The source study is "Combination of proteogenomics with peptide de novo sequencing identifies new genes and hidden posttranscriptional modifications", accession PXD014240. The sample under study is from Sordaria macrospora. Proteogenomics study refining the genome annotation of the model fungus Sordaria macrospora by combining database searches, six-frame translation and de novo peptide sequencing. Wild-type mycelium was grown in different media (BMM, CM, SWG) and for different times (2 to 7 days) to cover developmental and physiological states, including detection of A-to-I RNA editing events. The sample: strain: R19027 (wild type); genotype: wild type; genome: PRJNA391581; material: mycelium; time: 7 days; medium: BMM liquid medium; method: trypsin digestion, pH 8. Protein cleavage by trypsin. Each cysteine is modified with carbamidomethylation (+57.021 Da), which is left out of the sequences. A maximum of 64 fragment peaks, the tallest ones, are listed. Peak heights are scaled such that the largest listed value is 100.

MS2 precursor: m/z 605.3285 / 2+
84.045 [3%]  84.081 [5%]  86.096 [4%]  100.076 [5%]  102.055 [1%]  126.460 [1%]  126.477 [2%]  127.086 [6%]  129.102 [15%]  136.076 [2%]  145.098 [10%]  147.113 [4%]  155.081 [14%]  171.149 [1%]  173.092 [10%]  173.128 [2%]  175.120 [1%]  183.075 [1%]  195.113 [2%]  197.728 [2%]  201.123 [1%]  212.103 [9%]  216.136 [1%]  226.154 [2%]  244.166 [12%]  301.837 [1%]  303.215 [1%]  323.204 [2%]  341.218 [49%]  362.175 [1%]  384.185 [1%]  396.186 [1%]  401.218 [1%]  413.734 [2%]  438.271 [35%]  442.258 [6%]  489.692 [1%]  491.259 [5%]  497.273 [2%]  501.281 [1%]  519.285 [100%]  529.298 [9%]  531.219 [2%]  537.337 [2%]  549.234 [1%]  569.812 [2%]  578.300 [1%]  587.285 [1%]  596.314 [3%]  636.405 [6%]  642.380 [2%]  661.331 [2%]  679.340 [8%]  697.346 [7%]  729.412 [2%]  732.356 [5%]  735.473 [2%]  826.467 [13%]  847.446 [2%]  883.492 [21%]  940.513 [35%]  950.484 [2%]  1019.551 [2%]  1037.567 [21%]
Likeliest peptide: ATPGGPSISTPPK, 0.99
PTMs: none
Monoisotopic mass: 1208.6401 Da
Precursor mass error: +1.9 ppm
Matched intensity: 75%
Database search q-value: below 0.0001
Protein: Nuclear pore complex component (SMACR_06536, A0A8S8ZSG5)
Protein positions: 138-150
Taxon: Sordaria macrospora
Precursor neutral mass: 1208.642 Da
Stretches of unproven order: none
Peak identities: 84.081 immonium K-NH3, 86.096 immonium L/I, 129.102 y1-H2O, 145.098 a2, 147.113 y1, 155.081 b2-H2O, 173.092 b2, 173.128 internal SI-CO, 195.113 internal PP, 201.123 internal SI, 212.103 internal PGG, 226.154 y2-H2O, 244.166 y2, 341.218 y3, 384.185 b5, 396.186 internal PGGPS, 413.734 y8++, 442.258 y4, 519.285 y11++, 529.298 y5, 569.812 y12++, 596.314 prec-H2O++, 642.380 y6, 729.412 y7, 826.467 y8, 883.492 y9, 940.513 y10, 1019.551 y11-H2O, 1037.567 y11